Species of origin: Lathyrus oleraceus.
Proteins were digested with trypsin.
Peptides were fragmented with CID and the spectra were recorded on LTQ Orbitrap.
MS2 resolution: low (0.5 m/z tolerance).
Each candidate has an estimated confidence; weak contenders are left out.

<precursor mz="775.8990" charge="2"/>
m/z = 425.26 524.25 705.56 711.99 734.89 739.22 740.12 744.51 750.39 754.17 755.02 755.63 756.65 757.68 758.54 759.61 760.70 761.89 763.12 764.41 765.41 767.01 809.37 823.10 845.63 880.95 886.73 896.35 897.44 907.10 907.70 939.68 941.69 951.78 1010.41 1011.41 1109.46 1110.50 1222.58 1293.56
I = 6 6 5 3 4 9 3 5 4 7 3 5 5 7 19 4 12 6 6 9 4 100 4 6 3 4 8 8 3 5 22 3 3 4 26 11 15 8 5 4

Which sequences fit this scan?
QEALVNSSWELFK, probability 99%

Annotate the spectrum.
p-H2O++	767.01
y8	1010.41
y9	1109.46
y8 isotope	1011.41
y7	896.35
y9 isotope	1110.50
b4-NH3	425.26
b5-NH3	524.25
y10	1222.58
y11	1293.56
y6	809.37
y12++	711.99
y7 isotope	897.44

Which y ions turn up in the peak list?
y6, y7, y8, y9, y10, y11 and y12.

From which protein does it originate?
Leghemoglobin Lb120-1 (O80405, Pisum sativum), residues 7 to 19 (shared; other genes: 5).

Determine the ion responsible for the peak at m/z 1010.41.
m/z 1010.41 is due to y8, that is, the last 8 residues (NSSWELFK), charge 1+.

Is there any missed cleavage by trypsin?
The peptide contains none.